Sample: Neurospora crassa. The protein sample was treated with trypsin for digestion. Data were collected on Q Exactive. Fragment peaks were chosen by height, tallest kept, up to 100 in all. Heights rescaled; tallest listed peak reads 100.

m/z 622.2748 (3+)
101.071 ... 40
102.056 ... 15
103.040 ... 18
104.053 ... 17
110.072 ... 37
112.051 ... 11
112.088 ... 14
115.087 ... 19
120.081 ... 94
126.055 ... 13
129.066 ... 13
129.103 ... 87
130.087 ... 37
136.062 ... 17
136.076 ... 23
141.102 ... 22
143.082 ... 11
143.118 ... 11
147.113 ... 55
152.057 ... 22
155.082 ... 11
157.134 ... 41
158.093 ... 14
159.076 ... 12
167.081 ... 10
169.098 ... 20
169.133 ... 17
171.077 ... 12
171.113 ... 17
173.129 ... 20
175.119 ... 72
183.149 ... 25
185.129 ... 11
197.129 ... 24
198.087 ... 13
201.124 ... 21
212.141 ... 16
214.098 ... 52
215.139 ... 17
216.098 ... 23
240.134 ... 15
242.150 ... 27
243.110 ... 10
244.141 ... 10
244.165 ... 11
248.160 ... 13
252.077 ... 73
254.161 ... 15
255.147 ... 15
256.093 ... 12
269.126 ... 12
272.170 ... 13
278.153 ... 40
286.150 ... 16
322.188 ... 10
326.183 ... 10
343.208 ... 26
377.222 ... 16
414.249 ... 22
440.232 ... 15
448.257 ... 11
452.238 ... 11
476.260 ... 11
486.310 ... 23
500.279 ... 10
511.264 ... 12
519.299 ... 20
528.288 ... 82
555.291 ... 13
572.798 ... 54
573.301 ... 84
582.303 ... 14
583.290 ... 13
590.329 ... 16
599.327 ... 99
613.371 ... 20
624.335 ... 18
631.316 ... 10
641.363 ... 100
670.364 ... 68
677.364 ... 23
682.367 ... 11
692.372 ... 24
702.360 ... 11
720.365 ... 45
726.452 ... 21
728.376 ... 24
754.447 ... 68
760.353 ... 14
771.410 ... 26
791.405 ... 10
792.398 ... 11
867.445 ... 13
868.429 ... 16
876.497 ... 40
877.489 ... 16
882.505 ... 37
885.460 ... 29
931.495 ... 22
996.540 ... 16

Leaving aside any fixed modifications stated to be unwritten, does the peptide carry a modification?
Yes. To report: phosphorylation on S8.

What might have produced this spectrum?
* ERLSSFAS(ph)DDSAAAVMK [99%]

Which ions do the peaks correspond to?
y1 147.113
y2 278.153
y3 377.222
y4 448.257
y5 519.299
y6 590.329
y7 677.364
y8 792.398
b2 286.150
b5 573.301
b6 720.365
b7 791.405
y1-H2O 129.103
y1-NH3 130.087
b2-NH3 269.126
b5-H2O 555.291
b6-H2O 702.360
a1 102.056
a6 692.372
internal AAV 242.150
immonium M 104.053
immonium R-NH3 112.088
immonium F 120.081

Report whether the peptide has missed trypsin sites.
1 left uncut: after R2.